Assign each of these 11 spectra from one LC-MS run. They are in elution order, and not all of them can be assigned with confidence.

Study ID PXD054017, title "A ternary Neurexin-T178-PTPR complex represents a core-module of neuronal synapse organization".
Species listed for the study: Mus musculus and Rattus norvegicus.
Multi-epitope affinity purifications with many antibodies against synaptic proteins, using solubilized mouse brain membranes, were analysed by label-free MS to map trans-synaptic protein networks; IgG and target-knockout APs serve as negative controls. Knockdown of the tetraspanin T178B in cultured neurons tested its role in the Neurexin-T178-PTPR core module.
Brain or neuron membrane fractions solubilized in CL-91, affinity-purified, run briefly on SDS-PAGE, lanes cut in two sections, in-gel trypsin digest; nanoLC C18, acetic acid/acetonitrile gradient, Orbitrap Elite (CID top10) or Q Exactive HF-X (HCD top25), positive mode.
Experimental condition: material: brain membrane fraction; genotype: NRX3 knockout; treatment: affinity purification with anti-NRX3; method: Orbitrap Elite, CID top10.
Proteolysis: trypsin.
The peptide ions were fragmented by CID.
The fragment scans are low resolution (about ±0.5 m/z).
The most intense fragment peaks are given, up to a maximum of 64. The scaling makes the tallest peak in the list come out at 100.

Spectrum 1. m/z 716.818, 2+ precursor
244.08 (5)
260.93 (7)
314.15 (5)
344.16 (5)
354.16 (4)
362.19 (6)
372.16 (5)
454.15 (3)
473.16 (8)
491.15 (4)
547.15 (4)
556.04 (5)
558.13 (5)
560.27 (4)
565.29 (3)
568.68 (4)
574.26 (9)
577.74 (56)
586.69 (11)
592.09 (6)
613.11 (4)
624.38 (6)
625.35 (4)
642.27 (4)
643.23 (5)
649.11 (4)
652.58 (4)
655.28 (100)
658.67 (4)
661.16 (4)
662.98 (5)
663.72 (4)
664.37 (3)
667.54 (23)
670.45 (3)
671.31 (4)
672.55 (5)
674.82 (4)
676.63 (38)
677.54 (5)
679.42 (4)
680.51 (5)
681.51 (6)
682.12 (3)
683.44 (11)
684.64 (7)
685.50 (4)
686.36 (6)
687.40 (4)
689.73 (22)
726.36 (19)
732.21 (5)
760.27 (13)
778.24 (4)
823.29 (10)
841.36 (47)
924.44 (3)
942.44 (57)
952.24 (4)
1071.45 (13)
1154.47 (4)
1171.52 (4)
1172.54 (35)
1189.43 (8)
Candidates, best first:
* METETS(fo)APGEQPK	high, 90%
Mods: formylation on S6
Cleavages seen: 9 of 12
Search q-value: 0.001
Stretches of unproven order: M1-E2, G9-E10, P12-K13
Ion assignments: 655.28 y6+, 942.44 y9+, 577.74 y11-H2O++, 841.36 y8+, 1172.54 y11+, 726.36 y7+, 760.27 b7-H2O+, 1071.45 y10+, 586.69 y11++, 823.29 y8-H2O+, 574.26 b5-H2O+, 1189.43 b11+, 473.16 b4-H2O+, 362.19 b3+, 592.09 b5+, 244.08 y2+, 558.13 y5+, 372.16 y3+, 344.16 b3-H2O+, 778.24 b7+, 354.16 y3-H2O+, 1154.47 y11-H2O+, 491.15 b4+, 924.44 y9-H2O+

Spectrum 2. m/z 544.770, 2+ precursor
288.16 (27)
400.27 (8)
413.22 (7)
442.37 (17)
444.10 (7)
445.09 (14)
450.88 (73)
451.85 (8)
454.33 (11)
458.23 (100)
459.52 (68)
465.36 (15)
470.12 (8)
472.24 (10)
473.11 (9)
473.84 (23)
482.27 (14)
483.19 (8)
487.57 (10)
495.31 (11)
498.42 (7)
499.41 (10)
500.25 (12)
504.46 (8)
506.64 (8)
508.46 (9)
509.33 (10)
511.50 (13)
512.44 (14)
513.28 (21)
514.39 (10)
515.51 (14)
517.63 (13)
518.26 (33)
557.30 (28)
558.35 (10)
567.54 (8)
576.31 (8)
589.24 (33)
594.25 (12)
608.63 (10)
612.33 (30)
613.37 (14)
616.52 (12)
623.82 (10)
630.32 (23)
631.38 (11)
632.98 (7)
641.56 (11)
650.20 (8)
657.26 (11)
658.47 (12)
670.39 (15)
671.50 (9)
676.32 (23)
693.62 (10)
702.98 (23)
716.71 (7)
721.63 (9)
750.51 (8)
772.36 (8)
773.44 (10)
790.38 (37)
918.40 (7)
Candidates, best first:
* GLQNSAS(fo)DLR	high, 85%
* something unlisted	very low, 15%
Mods: formylation on S7
Cleavages seen: 6 of 9
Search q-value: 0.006
Stretches of unproven order: G1-L2, S7-D8, L9-R10
Ion assignments: 450.88 y8-H2O++, 459.52 y8++, 790.38 y7+, 589.24 y5+, 518.26 y4+, 288.16 y2+, 676.32 y6+, 482.27 b5-H2O+, 500.25 b5+, 772.36 y7-H2O+, 413.22 b4+, 918.40 y8+

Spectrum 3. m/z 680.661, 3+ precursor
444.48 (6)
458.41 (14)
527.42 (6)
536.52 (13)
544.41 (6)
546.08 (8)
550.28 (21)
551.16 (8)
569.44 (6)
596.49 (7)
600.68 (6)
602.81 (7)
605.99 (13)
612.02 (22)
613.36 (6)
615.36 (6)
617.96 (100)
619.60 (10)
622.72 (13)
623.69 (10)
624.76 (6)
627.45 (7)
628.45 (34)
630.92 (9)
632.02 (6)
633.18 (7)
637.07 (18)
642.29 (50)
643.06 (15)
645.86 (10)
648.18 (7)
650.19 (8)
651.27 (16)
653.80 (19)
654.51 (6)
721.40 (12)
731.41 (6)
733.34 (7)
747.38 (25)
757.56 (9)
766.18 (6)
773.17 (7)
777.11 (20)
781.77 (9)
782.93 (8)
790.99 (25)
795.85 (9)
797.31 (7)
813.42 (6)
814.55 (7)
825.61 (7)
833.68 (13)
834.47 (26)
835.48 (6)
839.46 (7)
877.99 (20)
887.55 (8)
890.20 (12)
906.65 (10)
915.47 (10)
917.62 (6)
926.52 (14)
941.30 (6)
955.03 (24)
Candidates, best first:
* MGPSSSPIPSPSPSPTDS(fo)KR	very low, 35%
* MGPSSSPIPSPSPSPT(fo)DSKR	very low, 30%
* MGPSSSPIPSPSPS(fo)PTDSKR	very low, 10%
* MGPSSSPIPSPS(fo)PSPTDSKR	very low, 5%
* something unlisted	very low, 20%
The doubt is over which residue is modified.
Ion assignments (best match): 617.96 y18+++, 642.29 y12++, 834.47 y16++, 747.38 y14++, 790.99 y15++, 955.03 y19++, 612.02 b13++, 550.28 y10++, 877.99 y17++, 926.52 y18++, 458.41 y8++, 915.47 y8+, 731.41 y6+, 941.30 b10+

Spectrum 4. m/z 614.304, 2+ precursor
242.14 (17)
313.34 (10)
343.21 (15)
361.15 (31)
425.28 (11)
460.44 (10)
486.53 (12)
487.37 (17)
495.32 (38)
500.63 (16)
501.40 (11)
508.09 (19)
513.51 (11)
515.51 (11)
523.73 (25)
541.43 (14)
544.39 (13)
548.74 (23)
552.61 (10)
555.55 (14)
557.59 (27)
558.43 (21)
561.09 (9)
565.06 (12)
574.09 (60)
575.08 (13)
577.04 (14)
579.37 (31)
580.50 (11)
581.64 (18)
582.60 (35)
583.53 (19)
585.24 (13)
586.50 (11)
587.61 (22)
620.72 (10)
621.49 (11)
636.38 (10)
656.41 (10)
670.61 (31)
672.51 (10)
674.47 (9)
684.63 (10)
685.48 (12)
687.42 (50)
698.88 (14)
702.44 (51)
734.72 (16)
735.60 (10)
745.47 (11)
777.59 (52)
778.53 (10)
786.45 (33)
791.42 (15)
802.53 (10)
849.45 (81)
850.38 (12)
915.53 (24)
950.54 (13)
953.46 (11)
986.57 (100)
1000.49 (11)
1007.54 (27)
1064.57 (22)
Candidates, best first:
* YGGTFQNVS(fo)VK	high, 90%
Mods: formylation on S9
Cleavages seen: 5 of 10
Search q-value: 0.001
Stretches of unproven order: Q6-K11
Ion assignments: 849.45 y7+, 702.44 y6+, 361.15 y3+ or b4-H2O+, 1007.54 y9+, 1064.57 y10+, 950.54 y8+, 425.28 y7++, 636.38 b6-H2O+

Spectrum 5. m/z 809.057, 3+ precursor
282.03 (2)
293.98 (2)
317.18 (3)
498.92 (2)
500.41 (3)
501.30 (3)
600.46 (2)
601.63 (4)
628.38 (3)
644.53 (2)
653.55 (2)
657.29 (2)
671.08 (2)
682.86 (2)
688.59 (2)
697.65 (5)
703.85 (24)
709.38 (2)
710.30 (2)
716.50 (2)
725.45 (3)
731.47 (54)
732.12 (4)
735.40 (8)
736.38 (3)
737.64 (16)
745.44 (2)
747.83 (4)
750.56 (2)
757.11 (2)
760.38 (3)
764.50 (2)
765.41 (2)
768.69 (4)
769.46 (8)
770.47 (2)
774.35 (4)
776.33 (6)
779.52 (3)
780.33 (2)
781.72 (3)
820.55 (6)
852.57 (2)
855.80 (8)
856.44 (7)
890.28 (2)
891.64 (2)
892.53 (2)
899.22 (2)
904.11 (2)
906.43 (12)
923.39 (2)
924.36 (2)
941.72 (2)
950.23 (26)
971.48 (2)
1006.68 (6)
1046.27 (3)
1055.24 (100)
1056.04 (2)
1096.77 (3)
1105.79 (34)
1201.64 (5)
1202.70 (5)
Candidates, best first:
* SQTPLSTAAVSS(fo)QDTASHGAPLDR	very low, 30%
* SQTPLSTAAVS(fo)SQDTASHGAPLDR	very low, 30%
* SQTPLSTAAVSSQDT(fo)ASHGAPLDR	very low, 20%
* something unlisted	very low, 20%
The doubt is over which residue is modified.
Ion assignments (best match): 1055.24 y21++, 731.47 y22-H2O+++, 1105.79 y22++, 950.23 y19++, 703.85 y21+++, 737.64 y22+++, 906.43 y18++ or y9-NH3+, 855.80 y17++, 735.40 y14++, 769.46 b8-NH3+, 820.55 y16++, 317.18 b3+, 500.41 y4+, 628.38 y6+, 923.39 y9+, 770.47 b8-NH3+ isotope

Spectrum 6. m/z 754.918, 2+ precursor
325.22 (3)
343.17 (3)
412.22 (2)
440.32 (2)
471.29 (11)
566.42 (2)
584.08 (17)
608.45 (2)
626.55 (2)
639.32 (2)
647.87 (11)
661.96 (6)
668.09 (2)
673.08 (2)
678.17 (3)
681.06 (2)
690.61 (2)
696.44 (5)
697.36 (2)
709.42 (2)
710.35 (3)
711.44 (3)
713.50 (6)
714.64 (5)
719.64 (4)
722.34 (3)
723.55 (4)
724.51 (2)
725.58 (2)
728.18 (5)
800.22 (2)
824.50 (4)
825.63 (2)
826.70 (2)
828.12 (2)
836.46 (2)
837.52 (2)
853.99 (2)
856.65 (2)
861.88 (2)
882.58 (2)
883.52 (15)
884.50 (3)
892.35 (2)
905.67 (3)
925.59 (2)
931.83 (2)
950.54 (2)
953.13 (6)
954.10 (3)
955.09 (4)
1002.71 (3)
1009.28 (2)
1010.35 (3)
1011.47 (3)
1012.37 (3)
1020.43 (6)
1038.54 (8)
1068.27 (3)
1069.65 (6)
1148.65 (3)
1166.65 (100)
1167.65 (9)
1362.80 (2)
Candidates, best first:
* S(fo)VKPGEGLELPVGAK	low, 45%
* (fo)-SVKPGEGLELPVGAK	very low, 35%
* SVK(fo)PGEGLELPVGAK	very low, 10%
The doubt is over which residue is modified.
Ion assignments (best match): 1166.65 y12+, 584.08 y12++, 883.52 y9+, 471.29 y5+, 647.87 y13++, 1167.65 y12+ isotope, 1038.54 b10+, 713.50 y7+, 1069.65 y11+, 696.44 y7-NH3+, 343.17 b3+, 884.50 y9+ isotope, 325.22 b3-H2O+, 1148.65 y12-H2O+, 925.59 b9+, 608.45 b6-H2O+, 440.32 b4+, 412.22 a4+, 697.36 y7-NH3+ isotope, 1362.80 b14+

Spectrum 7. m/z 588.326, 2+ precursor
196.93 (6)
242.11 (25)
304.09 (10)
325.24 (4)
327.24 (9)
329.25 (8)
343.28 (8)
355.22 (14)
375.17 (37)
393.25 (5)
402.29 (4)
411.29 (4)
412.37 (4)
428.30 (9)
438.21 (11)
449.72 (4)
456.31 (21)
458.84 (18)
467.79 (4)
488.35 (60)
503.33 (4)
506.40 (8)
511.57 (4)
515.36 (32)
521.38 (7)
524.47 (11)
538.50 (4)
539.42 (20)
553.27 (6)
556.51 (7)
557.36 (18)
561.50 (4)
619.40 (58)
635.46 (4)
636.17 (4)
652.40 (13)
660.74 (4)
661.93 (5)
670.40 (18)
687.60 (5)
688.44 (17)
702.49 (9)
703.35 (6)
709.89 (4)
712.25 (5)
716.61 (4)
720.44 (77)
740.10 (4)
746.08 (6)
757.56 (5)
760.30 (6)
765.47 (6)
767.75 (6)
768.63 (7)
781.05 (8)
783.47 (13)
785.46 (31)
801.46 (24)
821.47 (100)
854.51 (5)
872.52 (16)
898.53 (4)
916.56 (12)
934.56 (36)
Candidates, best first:
* GAILTTMLAT(fo)R	high, 90%
Mods: formylation on T10
Cleavages seen: 8 of 10
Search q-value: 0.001
Stretches of unproven order: G1-A2, T10-R11
Ion assignments: 821.47 y7+, 720.44 y6+, 488.35 y4+, 619.40 y5+, 375.17 y3+, 934.56 y8+, 515.36 y9-H2O++, 242.11 b3+, 801.46 b8+, 456.31 b5+, 539.42 b6-H2O+, 458.84 y8-H2O++, 670.40 b7-H2O+, 557.36 b6+, 688.44 b7+, 872.52 b9+, 355.22 b4+, 783.47 b8-H2O+, 916.56 y8-H2O+, 438.21 b5-H2O+, 524.47 y9++, 304.09 y2+, 428.30 a5+, 702.49 y6-H2O+, 327.24 a4+, 854.51 b9-H2O+, 467.79 y8++, 411.29 y7++

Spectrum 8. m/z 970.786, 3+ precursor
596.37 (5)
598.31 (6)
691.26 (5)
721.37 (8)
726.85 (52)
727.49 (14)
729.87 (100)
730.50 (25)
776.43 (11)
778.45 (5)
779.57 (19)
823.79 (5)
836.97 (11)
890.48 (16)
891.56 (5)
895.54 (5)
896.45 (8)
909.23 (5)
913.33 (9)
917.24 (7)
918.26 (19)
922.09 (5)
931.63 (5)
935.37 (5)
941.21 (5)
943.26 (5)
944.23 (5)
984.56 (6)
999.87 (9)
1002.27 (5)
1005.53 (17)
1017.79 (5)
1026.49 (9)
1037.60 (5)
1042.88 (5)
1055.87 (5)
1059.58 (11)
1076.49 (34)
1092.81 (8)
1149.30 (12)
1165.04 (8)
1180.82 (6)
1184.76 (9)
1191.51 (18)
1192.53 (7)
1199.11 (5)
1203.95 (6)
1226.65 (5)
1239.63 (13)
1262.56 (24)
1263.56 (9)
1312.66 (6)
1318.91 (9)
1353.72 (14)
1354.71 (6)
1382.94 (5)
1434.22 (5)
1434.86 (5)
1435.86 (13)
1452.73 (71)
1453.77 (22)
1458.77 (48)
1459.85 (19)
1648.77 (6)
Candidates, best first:
* LLNQEEGEYYNVPVADADNC(cam)S(fo)LLQK	high, 85%
* something unlisted	very low, 15%
Mods: carbamidomethylation on C20 and formylation on S21
Cleavages seen: 12 of 24
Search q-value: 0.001
Stretches of unproven order: L1-E5, G7-E8, P13-V14, D16-A17, C20-L23, Q24-K25
Ion assignments: 729.87 y13++, 1452.73 b12+, 726.85 b12++, 1458.77 y13+, 1076.49 b9+ or y9+, 1262.56 y11+, 1453.77 b12+ isotope, 779.57 y14++, 918.26 y16++ or b16++, 1459.85 y13+ isotope, 1191.51 y10+, 1005.53 y8+, 890.48 y7+, 1353.72 b11+, 727.49 b6+, 1239.63 b10+, 776.43 y6+, 913.33 b8+, 1318.91 b23++, 1263.56 y11+ isotope, 999.87 y17++, 1092.81 y19++, 896.45 b8-NH3+, 1192.53 y10+ isotope, 1354.71 b11+ isotope, 1648.77 b14+, 598.31 b5+, 891.56 y7+ isotope, 596.37 y10++, 895.54 b8-H2O+

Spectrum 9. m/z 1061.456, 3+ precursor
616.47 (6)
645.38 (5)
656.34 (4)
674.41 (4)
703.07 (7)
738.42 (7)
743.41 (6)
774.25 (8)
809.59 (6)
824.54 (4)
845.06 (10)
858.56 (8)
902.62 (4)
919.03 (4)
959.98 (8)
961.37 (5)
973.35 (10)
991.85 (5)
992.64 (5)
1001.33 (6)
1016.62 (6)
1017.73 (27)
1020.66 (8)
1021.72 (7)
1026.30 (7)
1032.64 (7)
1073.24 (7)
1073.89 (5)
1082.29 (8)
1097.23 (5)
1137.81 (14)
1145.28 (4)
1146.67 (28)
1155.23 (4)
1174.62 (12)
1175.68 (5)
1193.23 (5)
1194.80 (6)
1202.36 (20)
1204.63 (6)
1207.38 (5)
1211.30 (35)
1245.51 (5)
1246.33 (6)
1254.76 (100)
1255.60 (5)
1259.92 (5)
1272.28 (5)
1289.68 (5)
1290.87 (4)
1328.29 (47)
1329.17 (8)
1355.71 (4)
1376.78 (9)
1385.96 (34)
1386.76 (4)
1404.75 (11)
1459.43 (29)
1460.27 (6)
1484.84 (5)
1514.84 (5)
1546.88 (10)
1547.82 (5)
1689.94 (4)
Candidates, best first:
* YTFDFSEEEDDDAAAADDSNDLEELKVK via the M+1 peak	very high, 99%
Mods: none
Cleavages seen: 15 of 27
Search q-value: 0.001
Stretches of unproven order: Y1-T2, D12-A14, S19-D21, L22-E23, E24-K28
Ion assignments: 1254.76 y23++, 1328.29 y24++, 1211.30 y22++, 1385.96 y25++, 1459.43 y26++, 1146.67 y21++, 1017.73 y19++, 1202.36 y22-H2O++ or y22-NH3++, 1137.81 y21-H2O++, 1174.62 y10+, 1404.75 y12+, 845.06 y16++ or b15-H2O++, 973.35 y26+++, 1546.88 y14+, 1376.78 y25-H2O++, 959.98 y18++, 858.56 y7+, 743.41 b6-H2O+, 616.47 y5+, 1547.82 y14+ isotope, 1289.68 y11+, 1175.68 y10+ isotope, 645.38 y11++, 902.62 y17++, 1290.87 y11+ isotope, 674.41 b5+, 656.34 b5-H2O+

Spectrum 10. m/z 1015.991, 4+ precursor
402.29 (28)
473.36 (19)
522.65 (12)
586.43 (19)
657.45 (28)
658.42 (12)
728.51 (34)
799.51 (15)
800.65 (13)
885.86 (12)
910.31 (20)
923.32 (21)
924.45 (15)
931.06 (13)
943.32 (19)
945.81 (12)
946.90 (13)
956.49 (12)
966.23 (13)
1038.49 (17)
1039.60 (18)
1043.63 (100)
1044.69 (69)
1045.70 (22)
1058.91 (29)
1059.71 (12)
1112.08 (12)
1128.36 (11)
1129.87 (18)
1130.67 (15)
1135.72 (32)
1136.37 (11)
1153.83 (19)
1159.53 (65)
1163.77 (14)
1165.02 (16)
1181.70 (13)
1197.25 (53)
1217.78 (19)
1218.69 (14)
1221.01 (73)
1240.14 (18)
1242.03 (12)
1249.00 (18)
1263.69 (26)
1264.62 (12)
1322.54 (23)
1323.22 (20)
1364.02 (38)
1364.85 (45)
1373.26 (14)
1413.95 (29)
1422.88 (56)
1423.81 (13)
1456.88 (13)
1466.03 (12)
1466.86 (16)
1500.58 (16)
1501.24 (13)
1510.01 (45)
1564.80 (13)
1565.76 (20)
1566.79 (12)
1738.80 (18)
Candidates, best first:
* SSQGSSM(ox)EIDPQATEPGQLR(cit)PDDSLTVSSPFAAAIAGAVR	low, 50%
* SSQGSSM(ox)EIDPQATEPGQ(deam)LRPDDSLTVSSPFAAAIAGAVR	very low, 20%
* SSQGSSM(ox)EIDPQ(deam)ATEPGQLRPDDSLTVSSPFAAAIAGAVR	very low, 15%
* SSQ(deam)GSSM(ox)EIDPQATEPGQLRPDDSLTVSSPFAAAIAGAVR	very low, 10%
The doubt is over which residue is modified.
Ion assignments (best match): 1043.63 y11+, 1044.69 y11+ isotope, 1422.88 b27++, 1510.01 b29++, 1364.02 y27++ or b26-H2O++, 728.51 y8+, 1058.91 b20++, 657.45 y7+, 402.29 y4+, 1263.69 b12+, 1322.54 b25++, 923.32 b9+, 586.43 y6+, 473.36 y5+, 1217.78 y13+, 1038.49 b10+, 1165.02 b22++, 799.51 y9+, 924.45 b9+ isotope, 1130.67 y12+, 1218.69 y13+ isotope, 1373.26 b26++, 1564.80 b15+, 658.42 y7+ isotope, 1264.62 b12+ isotope

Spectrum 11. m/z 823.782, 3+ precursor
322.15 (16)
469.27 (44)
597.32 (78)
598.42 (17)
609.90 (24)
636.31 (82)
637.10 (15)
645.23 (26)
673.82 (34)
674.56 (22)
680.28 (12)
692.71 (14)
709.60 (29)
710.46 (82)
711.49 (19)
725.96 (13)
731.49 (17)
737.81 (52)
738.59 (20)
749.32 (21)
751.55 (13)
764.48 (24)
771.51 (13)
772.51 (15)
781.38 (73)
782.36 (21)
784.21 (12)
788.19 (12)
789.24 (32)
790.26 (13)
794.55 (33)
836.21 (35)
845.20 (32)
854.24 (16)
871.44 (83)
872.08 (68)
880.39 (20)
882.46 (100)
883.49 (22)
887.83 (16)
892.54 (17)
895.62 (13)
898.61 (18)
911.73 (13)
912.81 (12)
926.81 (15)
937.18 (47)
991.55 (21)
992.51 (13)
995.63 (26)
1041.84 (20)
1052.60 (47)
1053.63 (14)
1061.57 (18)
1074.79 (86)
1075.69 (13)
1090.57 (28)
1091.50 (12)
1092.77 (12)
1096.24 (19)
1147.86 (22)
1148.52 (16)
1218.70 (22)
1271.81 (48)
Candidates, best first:
* FLN(deam)GFLAGAVVGAAGAGLTALQFFR	moderate, 75%
* something unlisted	very low, 25%
Ion assignments: 882.46 y7+, 1074.79 b23++, 871.44 b20-H2O++, 636.31 b14-H2O++, 710.46 y5+, 597.32 y4+, 781.38 y6+, 737.81 b17++, 937.18 b21++, 1052.60 y9+, 469.27 y3+, 836.21 b19-H2O++, 673.82 b15++, 794.55 b18++, 789.24 y16++, 845.20 b19++, 709.60 b16++, 1090.57 b11+, 995.63 y8+, 764.48 b7+, 609.90 b13++, 883.49 y7+ isotope, 1218.70 b13+, 782.36 y6+ isotope, 991.55 b10+, 711.49 y5+ isotope, 1096.24 y23-H2O++, 892.54 b9+, 598.42 y4+ isotope, 322.15 y2+, 1053.63 y9+ isotope, 992.51 b10+ isotope, 1091.50 b11+ isotope